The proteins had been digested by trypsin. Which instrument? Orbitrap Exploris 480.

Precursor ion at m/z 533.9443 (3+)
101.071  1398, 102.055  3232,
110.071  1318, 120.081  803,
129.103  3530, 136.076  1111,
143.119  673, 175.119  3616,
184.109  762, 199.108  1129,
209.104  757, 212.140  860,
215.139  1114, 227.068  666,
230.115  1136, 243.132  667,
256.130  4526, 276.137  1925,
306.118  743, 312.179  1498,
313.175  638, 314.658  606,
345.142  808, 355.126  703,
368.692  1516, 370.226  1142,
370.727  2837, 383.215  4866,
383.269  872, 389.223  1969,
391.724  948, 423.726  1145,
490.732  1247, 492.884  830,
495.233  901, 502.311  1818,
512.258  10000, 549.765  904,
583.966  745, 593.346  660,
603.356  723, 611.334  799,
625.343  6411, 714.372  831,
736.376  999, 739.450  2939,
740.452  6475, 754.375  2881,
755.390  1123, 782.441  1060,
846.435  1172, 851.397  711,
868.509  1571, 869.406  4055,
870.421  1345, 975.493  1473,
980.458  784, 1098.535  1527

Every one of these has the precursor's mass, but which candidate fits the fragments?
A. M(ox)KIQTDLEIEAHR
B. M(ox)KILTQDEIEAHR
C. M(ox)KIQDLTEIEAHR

Which one? B, M(ox)KILTQDEIEAHR. Tally of matched b and y ions: 12 for A, 17 for B and 12 for C.

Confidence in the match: 99%
Marked peaks: y1 = 175.119, y2 = 312.179, y3 = 383.215, y4 = 512.258, y5 = 625.343, y5²⁺ = 313.175, y6 = 754.375, y7 = 869.406, y9 = 1098.535, y9²⁺ = 549.765, b2 = 276.137, b3 = 389.223, b4 = 502.311, b5 = 603.356, b7 = 846.435, b7²⁺ = 423.726, b8 = 975.493, y4-NH3 = 495.233, y6-H2O = 736.376, y6-H2O²⁺ = 368.692, y7-H2O = 851.397, y8-NH3 = 980.458, y8-NH3²⁺ = 490.732, b2-CH4SO = 212.140, b6-NH3 = 714.372, b7-CH4SO = 782.441, int(AH) = 209.104, int(LT) = 215.139, int(TQ) = 230.115, int(TQD) = 345.142, imm. Q = 101.071, imm. E = 102.055, imm. H = 110.071